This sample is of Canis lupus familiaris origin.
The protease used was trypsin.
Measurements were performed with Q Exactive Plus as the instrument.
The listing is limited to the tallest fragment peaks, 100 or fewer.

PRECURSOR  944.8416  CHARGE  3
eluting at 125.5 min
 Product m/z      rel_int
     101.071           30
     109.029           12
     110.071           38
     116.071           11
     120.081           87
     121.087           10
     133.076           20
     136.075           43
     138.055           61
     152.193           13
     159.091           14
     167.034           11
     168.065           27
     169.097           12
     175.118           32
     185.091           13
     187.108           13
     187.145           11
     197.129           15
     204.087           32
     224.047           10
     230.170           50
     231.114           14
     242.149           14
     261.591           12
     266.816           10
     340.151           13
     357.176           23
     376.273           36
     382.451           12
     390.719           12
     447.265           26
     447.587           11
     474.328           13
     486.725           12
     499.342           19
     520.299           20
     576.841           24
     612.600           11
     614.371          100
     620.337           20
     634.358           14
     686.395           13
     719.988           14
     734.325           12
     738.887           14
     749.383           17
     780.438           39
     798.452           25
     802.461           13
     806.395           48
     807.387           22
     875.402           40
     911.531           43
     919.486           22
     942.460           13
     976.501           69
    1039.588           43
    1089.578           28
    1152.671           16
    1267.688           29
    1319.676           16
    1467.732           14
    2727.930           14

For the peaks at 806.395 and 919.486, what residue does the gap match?
The observed gap, 113.091, agrees with the residue mass of leucine or isoleucine (L/I), 113.084.

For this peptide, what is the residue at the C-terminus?
Arginine, symbol R.

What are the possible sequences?
(tmt)-LGVDPSLQIDVFTELGLGESTTGVR, secure

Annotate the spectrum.
b4+ = 614.371 | imm(F) = 120.081 | y10+ = 976.501 | cleaved tag = 230.170 | y8+ = 806.395 | b8+ = 1039.588 | b7+ = 911.531 | b6-H2O+ = 780.438 | y1+ = 175.118 | imm(Q) = 101.071 | b10+ = 1267.688 | y11+ = 1089.578 | b6+ = 798.452 | int(QID) = 357.176 | y9+ = 919.486 | y6+ = 620.337 | b3+ = 499.342 | y7+ = 749.383 | b9+ = 1152.671 | y13+ = 1319.676 | int(LQ) = 242.149 | int(PS) = 185.091

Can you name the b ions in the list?
b3, b4, b6, b7, b8, b9 and b10.

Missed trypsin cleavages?
Missed cleavages: none.